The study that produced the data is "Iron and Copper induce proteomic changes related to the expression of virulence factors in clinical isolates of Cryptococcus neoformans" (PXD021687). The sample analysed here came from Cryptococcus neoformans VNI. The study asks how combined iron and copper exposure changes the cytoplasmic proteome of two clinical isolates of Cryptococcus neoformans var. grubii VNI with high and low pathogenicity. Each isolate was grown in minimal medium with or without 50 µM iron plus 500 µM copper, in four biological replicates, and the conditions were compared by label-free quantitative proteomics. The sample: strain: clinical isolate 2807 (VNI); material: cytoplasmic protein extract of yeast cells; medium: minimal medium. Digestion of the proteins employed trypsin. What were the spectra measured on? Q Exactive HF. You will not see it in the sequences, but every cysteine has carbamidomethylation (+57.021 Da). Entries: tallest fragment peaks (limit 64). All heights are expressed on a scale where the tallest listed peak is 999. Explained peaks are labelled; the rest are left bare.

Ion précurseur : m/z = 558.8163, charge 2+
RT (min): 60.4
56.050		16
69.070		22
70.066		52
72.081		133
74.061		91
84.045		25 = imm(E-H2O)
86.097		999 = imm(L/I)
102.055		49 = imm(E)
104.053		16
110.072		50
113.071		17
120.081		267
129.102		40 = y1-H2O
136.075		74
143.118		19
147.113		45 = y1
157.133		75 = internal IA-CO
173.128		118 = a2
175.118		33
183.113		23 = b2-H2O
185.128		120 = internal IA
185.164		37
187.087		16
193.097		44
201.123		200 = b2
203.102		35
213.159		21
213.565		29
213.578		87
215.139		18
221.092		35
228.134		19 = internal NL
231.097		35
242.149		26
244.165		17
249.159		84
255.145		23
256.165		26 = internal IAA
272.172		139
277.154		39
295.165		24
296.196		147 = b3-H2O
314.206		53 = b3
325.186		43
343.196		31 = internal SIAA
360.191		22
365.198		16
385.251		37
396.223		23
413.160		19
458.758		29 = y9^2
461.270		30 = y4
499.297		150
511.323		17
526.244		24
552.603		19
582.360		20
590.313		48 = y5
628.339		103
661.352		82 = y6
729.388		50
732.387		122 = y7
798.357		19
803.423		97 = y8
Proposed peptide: ISIAAAESNLK (0.99)
PTMs: none | Formula: C48H85N13O17 | Error: -0.5 ppm | Bond coverage: 7 of 10 | Protein: Aldehyde dehydrogenase (NAD ) (CNAG_05113, J9VJJ3) | Measured neutral mass: 1115.618 Da | Stretches of unproven order: I1-S2, S8-L10
Probable second peptide in the scan: GMSHITGGGFTENIPR/3 at m/z 558.61, with y1 175.118; y2 272.172; b4 413.160; y4 499.297; b5 526.244; y5 628.339; y6 729.388; b9 798.357